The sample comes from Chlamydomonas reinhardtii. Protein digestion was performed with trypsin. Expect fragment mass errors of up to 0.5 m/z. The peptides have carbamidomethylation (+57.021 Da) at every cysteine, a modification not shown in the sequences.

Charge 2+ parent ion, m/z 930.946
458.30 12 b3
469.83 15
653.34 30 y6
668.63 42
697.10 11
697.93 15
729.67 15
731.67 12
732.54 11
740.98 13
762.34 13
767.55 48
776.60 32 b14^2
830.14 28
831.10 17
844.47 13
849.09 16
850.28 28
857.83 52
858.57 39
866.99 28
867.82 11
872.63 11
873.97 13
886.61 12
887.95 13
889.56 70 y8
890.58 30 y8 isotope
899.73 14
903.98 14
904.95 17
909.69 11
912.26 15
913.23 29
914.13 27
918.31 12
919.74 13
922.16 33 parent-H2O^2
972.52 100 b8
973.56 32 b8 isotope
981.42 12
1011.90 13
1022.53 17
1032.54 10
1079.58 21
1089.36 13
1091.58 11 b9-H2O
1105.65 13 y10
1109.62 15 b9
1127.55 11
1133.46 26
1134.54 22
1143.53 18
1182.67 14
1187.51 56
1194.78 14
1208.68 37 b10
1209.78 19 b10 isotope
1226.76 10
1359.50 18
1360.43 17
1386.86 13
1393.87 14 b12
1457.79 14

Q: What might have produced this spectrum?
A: WRDQGITDHVANSAYK
How sure: very strong
Also possible: n/a

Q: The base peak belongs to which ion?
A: The ion b8 gives the peak at m/z 972.52; it corresponds to the first 8 residues (WRDQGITD), charge 1+.